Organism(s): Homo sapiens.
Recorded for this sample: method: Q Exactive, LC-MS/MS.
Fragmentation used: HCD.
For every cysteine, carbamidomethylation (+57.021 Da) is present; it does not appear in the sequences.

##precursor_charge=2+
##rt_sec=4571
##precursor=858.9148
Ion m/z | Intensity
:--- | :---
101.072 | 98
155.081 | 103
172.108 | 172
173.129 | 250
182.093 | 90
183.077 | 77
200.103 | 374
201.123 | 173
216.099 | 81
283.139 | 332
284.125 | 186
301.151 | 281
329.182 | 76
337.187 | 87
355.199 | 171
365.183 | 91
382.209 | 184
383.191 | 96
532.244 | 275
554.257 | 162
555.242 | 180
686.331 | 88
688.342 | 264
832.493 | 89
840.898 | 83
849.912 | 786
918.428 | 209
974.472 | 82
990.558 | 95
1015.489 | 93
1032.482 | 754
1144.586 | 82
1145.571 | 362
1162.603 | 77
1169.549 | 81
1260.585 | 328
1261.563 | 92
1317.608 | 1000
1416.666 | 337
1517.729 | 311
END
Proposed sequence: QATVGDINTERPGMLD
Confidence: very high
Modifications: none
Calculated monoisotopic mass: 1715.8148 Da
Intensity explained: 86%
Organism: Homo sapiens
Order not fixed by the main ion series: Q1-A2, T9-E10, P12-D16
Peaks accounted for:
- 1317.608: y12
- 849.912: precursor-H2O++
- 1032.482: y9
- 200.103: b2
- 1145.571: y10
- 1416.666: y13
- 283.139: b3-H2O
- 1260.585: y11
- 1517.729: y14
- 301.151: b3
- 532.244: y5
- 688.342: y6
- 173.129: TV-CO internal
- 918.428: y8
- 284.125: b3-NH3
- 382.209: b4-H2O
- 555.242: b6-NH3
- 201.123: TV internal
- 172.108: a2
- 554.257: b6-H2O
- 155.081: PG internal
- 101.072: a1
- 383.191: b4-NH3
- 182.093: b2-H2O
- 216.099: NT internal
- 183.077: b2-NH3
- 329.182: INT internal